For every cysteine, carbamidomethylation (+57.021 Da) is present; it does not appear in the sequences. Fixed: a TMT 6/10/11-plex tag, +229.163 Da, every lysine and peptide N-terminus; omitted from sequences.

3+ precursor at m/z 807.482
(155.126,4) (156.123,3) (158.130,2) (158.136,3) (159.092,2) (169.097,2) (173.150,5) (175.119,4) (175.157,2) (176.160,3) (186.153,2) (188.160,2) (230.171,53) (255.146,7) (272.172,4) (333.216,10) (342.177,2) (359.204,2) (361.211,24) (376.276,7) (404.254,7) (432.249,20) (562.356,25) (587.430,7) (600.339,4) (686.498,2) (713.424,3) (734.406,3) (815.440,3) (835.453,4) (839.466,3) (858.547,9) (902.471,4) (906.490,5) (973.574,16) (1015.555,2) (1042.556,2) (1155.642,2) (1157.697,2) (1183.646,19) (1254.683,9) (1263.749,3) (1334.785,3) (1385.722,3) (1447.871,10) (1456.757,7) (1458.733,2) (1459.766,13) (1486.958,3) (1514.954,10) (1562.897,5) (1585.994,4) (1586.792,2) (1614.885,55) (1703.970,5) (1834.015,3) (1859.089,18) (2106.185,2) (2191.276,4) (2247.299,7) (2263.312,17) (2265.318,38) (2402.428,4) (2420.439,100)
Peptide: KVGDDIAKATGDWK, probability 99%
Source protein: Large ribosomal subunit protein uL11 (RPL12, P30050)
Protein positions: 41-54
Protein's organism: Homo sapiens
Observed mass: 2419.424 Da
Residues whose order the peaks leave open: G11-D12
Assignments: prec 2420.439; tag ion 230.171; y2 562.356; b12 1859.089; b5 973.574; y9 1447.871; b8 1514.954; b4 858.547; y1 376.276; b1 587.430; y10 1562.897; y6 906.490; y5 835.453; b9 1585.994; y4 734.406; y8 1334.785; y7 1263.749; y11²⁺ 839.466; a8 1486.958; y13 1834.015; b2 686.498; imm(W) 159.092; b7 1157.697

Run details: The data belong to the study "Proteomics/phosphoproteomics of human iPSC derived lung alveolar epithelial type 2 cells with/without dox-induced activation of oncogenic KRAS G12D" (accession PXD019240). Source organism: Homo sapiens. Experimental condition: strain: iPSC line with NKX2-1 GFP and SFTPC tdTomato reporters; material: iPSC-derived alveolar epithelial type 2 cells; genotype: doxycycline-inducible KRAS G12D in AAVS1; extract: whole proteome; tmt mix: doxycycline vs vehicle. Protein cleavage by trypsin. Spectra were acquired on Q Exactive HF-X. Note that fragments of known charge are reported as if singly charged.